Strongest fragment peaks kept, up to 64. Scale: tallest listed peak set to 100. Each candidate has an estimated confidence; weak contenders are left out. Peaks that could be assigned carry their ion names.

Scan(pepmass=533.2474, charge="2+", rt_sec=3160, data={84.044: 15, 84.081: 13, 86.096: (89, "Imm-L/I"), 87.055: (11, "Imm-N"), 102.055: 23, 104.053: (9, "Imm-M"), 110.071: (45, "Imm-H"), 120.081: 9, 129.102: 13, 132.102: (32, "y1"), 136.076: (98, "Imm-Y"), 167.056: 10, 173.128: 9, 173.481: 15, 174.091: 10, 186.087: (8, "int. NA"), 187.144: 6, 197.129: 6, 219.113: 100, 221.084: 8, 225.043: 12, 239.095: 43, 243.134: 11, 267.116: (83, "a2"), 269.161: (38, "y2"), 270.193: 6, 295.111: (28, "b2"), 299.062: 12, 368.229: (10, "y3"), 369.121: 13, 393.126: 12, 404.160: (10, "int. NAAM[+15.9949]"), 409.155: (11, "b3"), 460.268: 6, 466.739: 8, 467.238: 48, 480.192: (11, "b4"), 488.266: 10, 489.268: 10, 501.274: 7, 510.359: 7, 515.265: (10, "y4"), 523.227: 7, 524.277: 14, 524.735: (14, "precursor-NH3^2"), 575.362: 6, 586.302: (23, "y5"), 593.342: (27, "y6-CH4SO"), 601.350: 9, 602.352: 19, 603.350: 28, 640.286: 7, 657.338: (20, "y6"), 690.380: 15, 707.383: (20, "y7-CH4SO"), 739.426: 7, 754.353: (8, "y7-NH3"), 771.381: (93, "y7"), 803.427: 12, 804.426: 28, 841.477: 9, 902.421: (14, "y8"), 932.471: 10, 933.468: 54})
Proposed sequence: YMNAAM[+15.9949]VHI
Posterior probability: 99%
Modifications: oxidation on M6; Elemental formula: C46H72N12O13S2; Bond coverage: 8 of 8; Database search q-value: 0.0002; From protein: Reticulon-3 (RTN3, O95197); Protein's organism: Homo sapiens

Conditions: The sample material stems from Homo sapiens. The sample: run type: fraction series; strain: SK-N-MC expressing HLA-A*02:01; material: cells; health: Ewing sarcoma; treatment: interferon gamma; dose: 100 IU/mL; time: 24 h; extract: HLA class I peptides (bb7.2 immunoprecipitation); fraction: 2. Digestion protocol: none (no protease). Instrument: Orbitrap Fusion, HCD.